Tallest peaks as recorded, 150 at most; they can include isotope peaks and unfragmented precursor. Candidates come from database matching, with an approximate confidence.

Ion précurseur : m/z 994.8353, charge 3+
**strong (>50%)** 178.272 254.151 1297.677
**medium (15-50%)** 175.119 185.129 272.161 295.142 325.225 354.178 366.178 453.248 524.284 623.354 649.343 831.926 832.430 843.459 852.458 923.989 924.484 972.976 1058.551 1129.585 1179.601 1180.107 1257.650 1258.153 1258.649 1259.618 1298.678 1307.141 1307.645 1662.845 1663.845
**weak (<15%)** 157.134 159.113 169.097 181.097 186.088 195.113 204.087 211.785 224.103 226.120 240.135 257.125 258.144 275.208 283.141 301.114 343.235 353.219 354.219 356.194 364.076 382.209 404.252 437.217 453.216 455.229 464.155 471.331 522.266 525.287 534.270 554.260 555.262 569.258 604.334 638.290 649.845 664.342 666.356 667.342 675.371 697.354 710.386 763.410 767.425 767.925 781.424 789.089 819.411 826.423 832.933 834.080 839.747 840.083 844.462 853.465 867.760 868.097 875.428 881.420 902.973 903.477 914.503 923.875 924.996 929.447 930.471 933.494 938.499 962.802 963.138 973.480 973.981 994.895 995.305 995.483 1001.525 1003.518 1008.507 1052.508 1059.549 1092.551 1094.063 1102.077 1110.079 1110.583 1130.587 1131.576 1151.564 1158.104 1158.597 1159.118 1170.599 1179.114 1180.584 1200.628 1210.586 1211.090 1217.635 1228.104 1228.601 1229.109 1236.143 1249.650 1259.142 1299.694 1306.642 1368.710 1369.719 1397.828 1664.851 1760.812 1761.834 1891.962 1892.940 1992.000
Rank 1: LASVPAGGAVAVSAAPGS[Phospho]AAPAAGSAPAAAEEKK (99%)
Theoretical neutral mass: 2981.4859 Da
Error: -0.6 ppm
Share of listed intensity explained: 48%
Cleavages seen: 16 of 33
Marked peaks: 157.134 is a2; 185.129 is b2; 186.088 is int AGG; 226.120 is int PAG; 240.135 is int AAP; 254.151 is b3-H2O; 257.125 is int AGGA; 258.144 is y4-H2O++; 272.161 is b3; 275.208 is y2; 283.141 is int PAGG; 353.219 is b4-H2O; 354.178 is int PAGGA; 354.219 is b4-H2O iso1; 404.252 is y3; 453.248 is int PAGGAV; 455.229 is int PAAGSA; 464.155 is int PGS[Phospho]AA; 569.258 is int PAAAEE; 604.334 is y5; 649.343 is y14++; 649.845 is y14++ iso1; 675.371 is y6; 831.926 is y19-H3PO4++; 832.430 is y19-H3PO4++ iso1; 832.933 is y19-H3PO4++ iso2; 843.459 is y8; 844.462 is y8 iso1; 902.973 is y21-H3PO4++; 903.477 is y21-H3PO4++ iso1; 914.503 is y9; 1001.525 is y10; 1058.551 is y11; 1059.549 is y11 iso1; 1129.585 is y12; 1130.587 is y12 iso1; 1131.576 is y12 iso2; 1200.628 is y13; 1257.650 is y30-H3PO4++; 1258.153 is y30-H3PO4++ iso1; 1258.649 is y30-H3PO4++ iso2; 1259.142 is y30-H3PO4++ iso3; 1297.677 is y14; 1298.678 is y14 iso1; 1299.694 is y14 iso2; 1306.642 is y30++; 1307.141 is y30++ iso1; 1307.645 is y30++ iso2; 1368.710 is y15; 1369.719 is y15 iso1; 1662.845 is y19-H3PO4; 1663.845 is y19-H3PO4 iso1; 1664.851 is y19-H3PO4 iso2; 1760.812 is y19; 1761.834 is y19 iso1; 1891.962 is y22-H3PO4; 1892.940 is y22-H3PO4 iso1

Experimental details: Species in the dataset: Saccharomyces cerevisiae and Homo sapiens. Sample details: extract: phosphopeptides (Fe(III)-IMAC enrichment). Spectra from Orbitrap Fusion Lumos.